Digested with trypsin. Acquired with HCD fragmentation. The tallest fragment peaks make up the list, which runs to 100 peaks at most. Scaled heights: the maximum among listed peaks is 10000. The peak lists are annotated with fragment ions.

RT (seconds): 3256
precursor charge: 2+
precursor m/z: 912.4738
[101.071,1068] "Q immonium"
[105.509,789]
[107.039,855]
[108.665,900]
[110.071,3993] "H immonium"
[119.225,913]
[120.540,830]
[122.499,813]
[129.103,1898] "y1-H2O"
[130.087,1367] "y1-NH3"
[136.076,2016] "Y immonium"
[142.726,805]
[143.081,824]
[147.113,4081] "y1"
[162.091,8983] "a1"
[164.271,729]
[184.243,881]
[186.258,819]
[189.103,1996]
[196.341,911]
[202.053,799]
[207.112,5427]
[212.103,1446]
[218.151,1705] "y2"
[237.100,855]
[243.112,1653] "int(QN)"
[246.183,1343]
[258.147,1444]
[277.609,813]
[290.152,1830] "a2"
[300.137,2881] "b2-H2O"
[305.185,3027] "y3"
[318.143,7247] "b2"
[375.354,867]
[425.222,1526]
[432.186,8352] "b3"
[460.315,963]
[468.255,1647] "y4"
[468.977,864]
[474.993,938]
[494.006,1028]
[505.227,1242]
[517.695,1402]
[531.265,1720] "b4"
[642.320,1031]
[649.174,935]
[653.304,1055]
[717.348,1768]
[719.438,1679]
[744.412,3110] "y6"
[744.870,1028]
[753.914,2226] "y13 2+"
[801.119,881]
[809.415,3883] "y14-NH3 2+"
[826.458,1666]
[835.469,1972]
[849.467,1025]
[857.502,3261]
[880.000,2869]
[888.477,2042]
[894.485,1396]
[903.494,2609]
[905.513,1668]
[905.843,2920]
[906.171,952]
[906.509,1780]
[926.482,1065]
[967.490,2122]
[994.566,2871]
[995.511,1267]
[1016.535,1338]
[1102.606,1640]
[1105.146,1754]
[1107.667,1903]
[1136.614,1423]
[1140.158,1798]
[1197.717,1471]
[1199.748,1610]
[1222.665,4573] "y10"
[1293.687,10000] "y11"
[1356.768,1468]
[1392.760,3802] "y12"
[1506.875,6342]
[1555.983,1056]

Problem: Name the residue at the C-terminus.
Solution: That is lysine (K).

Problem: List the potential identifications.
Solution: (ac)-FQNVADLHLYLYSAK
Reliability: 99%
Next best: nothing close

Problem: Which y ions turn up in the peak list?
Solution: y1, y2, y3, y4, y6, y10, y11, y12 and y13.